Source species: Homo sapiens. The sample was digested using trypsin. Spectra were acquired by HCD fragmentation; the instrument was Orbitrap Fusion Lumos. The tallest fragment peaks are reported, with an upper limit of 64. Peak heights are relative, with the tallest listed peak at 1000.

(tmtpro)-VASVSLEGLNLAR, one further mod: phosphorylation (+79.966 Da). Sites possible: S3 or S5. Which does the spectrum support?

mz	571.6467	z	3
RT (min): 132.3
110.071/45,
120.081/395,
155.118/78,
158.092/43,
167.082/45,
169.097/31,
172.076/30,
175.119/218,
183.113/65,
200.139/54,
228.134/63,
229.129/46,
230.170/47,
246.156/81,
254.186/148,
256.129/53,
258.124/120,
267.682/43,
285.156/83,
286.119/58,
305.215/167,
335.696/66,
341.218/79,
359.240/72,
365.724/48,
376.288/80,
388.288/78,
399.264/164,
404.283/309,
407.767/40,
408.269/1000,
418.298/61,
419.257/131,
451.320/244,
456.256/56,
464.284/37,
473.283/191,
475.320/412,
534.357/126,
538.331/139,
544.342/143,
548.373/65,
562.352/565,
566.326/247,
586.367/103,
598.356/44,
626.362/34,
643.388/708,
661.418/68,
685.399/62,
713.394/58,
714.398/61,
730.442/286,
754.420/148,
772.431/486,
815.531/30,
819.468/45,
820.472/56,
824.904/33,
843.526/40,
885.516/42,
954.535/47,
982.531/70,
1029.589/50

S5 bears the modification, and the peptide is (tmtpro)-VASVS(ph)LEGLNLAR. The ion evidence from b3 at 562.352 and b4 at 661.418 matches a modified S5 and not a modification on S3.

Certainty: 99%
Fragment assignments:
y1-NH3	158.092
y1	175.119
internal LN-CO	200.139
internal LN	228.134
y2-NH3	229.129
y2	246.156
internal GLN	285.156
whole tag	305.215
internal LNL	341.218
y3	359.240
a1	376.288
b1	404.283
y4-NH3	456.256
y4	473.283
b2	475.320
a3	534.357
b3-H2O	544.342
b3	562.352
y5	586.367
y6-NH3	626.362
y6	643.388
b4	661.418
b5-H3PO4	730.442
y7-H2O	754.420
y7	772.431
b6-H3PO4	843.526
y8	885.516
y9-H3PO4	954.535
b8-H3PO4	1029.589